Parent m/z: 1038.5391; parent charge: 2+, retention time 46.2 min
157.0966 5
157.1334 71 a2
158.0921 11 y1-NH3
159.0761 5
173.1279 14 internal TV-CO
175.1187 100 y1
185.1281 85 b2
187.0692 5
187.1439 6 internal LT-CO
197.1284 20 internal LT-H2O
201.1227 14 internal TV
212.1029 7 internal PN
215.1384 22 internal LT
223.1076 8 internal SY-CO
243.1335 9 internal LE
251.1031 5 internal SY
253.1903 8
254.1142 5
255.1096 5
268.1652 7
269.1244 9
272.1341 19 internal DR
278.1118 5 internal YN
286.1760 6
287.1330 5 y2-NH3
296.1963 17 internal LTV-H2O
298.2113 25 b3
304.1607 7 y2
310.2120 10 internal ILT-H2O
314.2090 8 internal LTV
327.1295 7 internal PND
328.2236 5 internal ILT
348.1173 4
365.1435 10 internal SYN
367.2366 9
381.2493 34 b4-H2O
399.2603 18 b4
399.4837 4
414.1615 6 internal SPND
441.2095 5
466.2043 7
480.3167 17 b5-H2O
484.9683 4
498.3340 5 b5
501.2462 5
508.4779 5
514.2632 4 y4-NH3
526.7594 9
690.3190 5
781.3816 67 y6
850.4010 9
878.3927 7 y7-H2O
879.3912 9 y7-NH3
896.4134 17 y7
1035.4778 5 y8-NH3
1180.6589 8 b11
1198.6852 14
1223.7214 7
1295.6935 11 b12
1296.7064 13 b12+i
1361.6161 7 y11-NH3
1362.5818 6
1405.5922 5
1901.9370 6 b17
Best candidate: AILTVLSPNDRN[+0.9840]SYNLER
Confidence: high
Monoisotopic mass: 2075.0647 Da | Error: -0.5 ppm | Neutral mass: 2075.064 Da

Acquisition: Enzymatic digestion was performed using trypsin. Fragmentation was carried out by HCD.